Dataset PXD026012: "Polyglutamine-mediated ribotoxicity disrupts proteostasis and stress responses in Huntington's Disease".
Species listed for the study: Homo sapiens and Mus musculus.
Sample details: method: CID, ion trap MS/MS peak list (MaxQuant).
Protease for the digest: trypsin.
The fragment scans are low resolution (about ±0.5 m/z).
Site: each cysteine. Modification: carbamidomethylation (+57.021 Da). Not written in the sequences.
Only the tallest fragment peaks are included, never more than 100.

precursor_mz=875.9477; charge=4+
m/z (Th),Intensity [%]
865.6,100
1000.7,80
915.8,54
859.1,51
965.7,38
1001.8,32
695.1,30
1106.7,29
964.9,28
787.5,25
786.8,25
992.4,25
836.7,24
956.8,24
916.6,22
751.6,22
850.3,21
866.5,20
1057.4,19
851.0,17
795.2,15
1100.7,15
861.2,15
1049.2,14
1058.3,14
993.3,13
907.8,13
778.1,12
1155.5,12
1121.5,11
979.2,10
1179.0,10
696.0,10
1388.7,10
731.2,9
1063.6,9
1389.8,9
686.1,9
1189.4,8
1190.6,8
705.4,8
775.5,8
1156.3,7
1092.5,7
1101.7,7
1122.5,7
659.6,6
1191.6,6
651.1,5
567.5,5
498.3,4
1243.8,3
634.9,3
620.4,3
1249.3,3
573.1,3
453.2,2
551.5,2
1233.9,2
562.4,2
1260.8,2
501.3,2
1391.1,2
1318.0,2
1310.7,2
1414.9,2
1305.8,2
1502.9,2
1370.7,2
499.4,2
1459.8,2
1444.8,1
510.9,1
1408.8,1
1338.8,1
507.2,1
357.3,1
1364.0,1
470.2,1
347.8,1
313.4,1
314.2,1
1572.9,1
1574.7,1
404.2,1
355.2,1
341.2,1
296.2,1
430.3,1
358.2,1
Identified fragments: 731.2 = y12++, 795.2 = y13++ +Q, 859.1 = y14++ +Q, 915.8 = y15++ +L, 964.9 = y16++ +V, 1000.7 = y17++ +A, 705.4 = y18+++ +L, 1092.5 = y19++ +A, 1121.5 = y20++ +G, 1179.0 = y21++ +D, 1063.6 = y28+++, 498.3 = b5+, 1260.8 = b11+, 659.6 = b12++ +G, 1388.7 = b13+ +A, 695.1 = b13++, 751.6 = b14++ +L, 836.7 = b16++ +AV, 778.1 = b15-H2O++, 1057.4 = y18++ or y28-H2O+++, 499.4 = b5+ 13C, 1389.8 = b13+ 13C
Candidates, best first:
  AIEALKEFNEDGALAVLQQFK[Carbamyl]DSDLSHVQNK (0.35)
  something unlisted (0.65)